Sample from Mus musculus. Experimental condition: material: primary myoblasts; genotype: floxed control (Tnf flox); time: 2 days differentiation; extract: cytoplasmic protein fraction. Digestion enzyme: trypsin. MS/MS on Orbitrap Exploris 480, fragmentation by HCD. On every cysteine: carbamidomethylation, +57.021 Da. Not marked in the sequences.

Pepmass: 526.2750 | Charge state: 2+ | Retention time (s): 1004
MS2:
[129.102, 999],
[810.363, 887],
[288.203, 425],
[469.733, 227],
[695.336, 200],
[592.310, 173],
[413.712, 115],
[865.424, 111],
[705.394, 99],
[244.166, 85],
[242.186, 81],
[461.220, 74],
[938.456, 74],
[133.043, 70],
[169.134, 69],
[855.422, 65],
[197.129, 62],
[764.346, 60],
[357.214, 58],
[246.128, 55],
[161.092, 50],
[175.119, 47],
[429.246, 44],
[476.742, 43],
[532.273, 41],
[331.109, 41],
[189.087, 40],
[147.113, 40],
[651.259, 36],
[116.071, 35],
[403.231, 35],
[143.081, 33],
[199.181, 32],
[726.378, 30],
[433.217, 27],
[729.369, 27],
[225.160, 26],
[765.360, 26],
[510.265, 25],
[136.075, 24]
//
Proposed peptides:
* LKDYEDLR: near certain
Modifications: none
Molecular formula: C46H74N12O16
Calculated mass: 1050.5346 Da
Share of listed intensity explained: 48%
Species: Mus musculus
Neutral mass: 1050.535 Da
Peak identities:
mz,ion
175.119,y1
288.203,y2
403.231,y3
532.273,y4
695.336,y5
810.363,y6
938.456,y7
469.733,y7 2+
242.186,b2
357.214,b3
764.346,b6
461.220,y7-NH3 2+
225.160,b2-NH3
136.075,imm Y
Looks chimeric with: STCIYGGAPK (2+), giving y1 147.113, b2 189.087, y2 244.166, y5 429.246, y6 592.310, y7 705.394, y8 865.424